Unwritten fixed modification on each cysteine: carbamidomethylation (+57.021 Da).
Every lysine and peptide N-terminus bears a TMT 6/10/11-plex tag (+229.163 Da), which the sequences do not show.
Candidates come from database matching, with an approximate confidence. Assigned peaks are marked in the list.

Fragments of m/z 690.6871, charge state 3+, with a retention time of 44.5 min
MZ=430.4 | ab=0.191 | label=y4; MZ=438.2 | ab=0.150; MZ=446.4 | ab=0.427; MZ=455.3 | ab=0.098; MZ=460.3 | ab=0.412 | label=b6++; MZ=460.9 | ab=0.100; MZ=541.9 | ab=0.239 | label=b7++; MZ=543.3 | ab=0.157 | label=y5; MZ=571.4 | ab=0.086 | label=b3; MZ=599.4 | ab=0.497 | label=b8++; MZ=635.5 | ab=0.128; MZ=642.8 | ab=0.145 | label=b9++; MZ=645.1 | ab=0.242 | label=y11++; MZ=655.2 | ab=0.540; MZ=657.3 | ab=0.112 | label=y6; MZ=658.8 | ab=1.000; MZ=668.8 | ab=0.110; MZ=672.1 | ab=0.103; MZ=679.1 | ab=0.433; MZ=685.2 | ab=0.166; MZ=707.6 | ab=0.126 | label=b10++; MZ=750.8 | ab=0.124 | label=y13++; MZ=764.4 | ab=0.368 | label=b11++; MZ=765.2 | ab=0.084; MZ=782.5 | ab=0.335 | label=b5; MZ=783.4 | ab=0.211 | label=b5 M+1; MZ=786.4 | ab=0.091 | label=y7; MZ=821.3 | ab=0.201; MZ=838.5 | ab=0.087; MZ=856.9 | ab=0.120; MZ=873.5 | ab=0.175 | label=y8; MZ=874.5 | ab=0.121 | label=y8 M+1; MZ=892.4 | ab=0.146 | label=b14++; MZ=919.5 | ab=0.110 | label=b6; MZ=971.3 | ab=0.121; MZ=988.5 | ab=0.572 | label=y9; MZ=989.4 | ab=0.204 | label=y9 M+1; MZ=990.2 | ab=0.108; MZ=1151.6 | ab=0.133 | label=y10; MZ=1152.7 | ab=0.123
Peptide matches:
1) LIDND[-18.0106]HYDSENIAAIR | probable, 85%
Chemical formula: C87[13C]4H141N24[15N]O30
Theoretical neutral mass: 2069.0381 Da
Precursor error: +0.7 ppm
Matched intensity: 54%
Bonds covered: 10 of 15
Source protein: Spectrin alpha chain, erythrocytic 1 (Spta1, P08032)
Residues: 540-555
Measured neutral mass: 2069.039 Da

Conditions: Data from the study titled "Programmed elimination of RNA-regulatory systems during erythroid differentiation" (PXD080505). The study's record names Homo sapiens and Mus musculus. The digesting enzyme was trypsin. Fragmentation method: CID. Fragment m/z values are accurate only to about 0.5.